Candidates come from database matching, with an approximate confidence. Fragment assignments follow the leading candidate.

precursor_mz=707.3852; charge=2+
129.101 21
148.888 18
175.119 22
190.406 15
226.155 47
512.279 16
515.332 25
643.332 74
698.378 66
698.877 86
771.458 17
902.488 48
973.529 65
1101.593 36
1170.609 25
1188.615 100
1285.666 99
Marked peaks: y1 (175.12); b2 (226.16); b5 (512.28); y5 (515.33); b6 (643.33); p-H2O(2+) (698.38); p-NH3(2+) (698.88); y7 (771.46); y8 (902.49); y9 (973.53); y10 (1101.59); y11-H2O (1170.61); y11 (1188.62); y12 (1285.67)
Candidate sequences:
* KPSQAMQQGGIIR [99%]
Modified residues: none
Formula: C59H104N20O18S
Calculated mass: 1412.7558 Da
Explained intensity: 93%
Bonds covered: 8 of 12
Source protein: Large ribosomal subunit protein uL24 (rplX, A0A4P9C847)
Location: 50-62

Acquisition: The sample was taken from Eubacterium maltosivorans. The sample: material: cells; medium: basal medium with 2.5 g/L peptone and 2.5 g/L yeast extract; treatment: carnitine; dose: 20 mM; time: late exponential phase. Proteins were subjected to digestion with trypsin. Recorded with HCD fragmentation (instrument: Orbitrap Exploris 480).